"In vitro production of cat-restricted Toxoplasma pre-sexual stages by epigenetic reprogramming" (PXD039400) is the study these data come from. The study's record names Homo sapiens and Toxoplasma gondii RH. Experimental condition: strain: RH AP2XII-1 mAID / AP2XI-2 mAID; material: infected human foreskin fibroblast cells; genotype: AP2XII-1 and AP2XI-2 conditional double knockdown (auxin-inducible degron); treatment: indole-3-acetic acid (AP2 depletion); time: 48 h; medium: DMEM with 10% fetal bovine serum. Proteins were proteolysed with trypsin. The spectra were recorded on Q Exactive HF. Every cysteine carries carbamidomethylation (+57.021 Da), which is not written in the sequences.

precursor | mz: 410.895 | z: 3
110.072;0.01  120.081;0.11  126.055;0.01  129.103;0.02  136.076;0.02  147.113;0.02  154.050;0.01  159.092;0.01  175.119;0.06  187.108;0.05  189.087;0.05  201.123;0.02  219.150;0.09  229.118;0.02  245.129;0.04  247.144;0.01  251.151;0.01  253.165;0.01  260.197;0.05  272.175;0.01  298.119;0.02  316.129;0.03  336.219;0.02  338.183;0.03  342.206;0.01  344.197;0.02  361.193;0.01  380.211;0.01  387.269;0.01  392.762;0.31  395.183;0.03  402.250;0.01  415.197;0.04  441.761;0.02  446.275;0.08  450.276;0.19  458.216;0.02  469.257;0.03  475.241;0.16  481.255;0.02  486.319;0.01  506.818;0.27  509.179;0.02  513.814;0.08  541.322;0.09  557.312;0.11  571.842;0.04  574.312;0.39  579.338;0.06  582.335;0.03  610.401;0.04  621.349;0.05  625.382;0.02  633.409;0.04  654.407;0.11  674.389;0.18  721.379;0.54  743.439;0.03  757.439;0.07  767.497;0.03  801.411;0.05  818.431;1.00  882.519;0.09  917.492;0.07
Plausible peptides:
1. VVDVPFVHYR - 0.99
Elemental formula: C59H87N15O14
Bond coverage: 7 of 9
Source protein: Alveolin domain containing intermediate filament IMC12 (BN1205_003090, B6KH93)
Residues: 37-46
Organism: Toxoplasma gondii
Stretches of unproven order: V1-D3
Explained peaks: 818.43 -> y6, 721.38 -> y5, 574.31 -> y4, 475.24 -> y3, 120.08 -> Imm-F, 219.15 -> internal-FV-CO, 917.49 -> y7, 175.12 -> y1, 801.41 -> y6-NH3, 245.13 -> internal-PF, 338.18 -> y2, 344.20 -> internal-VPF, 458.22 -> y3-NH3, 481.26 -> internal-PFVH, 136.08 -> Imm-Y, 361.19 -> y5++, 247.14 -> internal-FV, 110.07 -> Imm-H